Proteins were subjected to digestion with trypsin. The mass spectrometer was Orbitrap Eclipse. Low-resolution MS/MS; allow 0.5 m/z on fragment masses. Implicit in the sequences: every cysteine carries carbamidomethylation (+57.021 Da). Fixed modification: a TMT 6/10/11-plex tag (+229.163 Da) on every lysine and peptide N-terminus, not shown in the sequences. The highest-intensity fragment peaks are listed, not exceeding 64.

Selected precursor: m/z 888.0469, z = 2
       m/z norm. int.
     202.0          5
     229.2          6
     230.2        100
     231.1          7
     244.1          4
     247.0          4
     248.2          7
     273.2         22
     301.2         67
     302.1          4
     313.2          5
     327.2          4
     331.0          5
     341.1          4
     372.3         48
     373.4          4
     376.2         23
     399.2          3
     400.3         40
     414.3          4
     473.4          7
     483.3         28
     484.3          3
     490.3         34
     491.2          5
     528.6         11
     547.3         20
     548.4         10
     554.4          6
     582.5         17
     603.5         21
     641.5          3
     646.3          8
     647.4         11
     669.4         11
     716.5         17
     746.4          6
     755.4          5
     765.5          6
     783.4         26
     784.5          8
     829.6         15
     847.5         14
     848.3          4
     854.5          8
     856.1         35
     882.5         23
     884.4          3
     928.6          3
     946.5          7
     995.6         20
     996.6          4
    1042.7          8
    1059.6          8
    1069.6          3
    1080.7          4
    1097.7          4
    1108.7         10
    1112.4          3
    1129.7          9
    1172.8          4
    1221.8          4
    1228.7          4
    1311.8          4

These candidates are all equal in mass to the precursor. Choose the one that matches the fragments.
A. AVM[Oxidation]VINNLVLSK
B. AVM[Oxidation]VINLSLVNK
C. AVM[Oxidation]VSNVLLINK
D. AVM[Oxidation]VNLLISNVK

The peptide is AVM[Oxidation]VSNVLLINK (C).

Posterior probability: 99%
Fragment annotation:
y1	376.2
y2	490.3
y3	603.5
y4	716.5
y5	829.6
y7	1042.7
y8	1129.7
y9	1228.7
b1	301.2
b2	400.3
b3	547.3
b4	646.3
b6	847.5
b7	946.5
b8	1059.6
b9	1172.8
y2-NH3	473.4
a1	273.2
a2	372.3
y2 isotope	491.2
b3 isotope	548.4
b6 isotope	848.3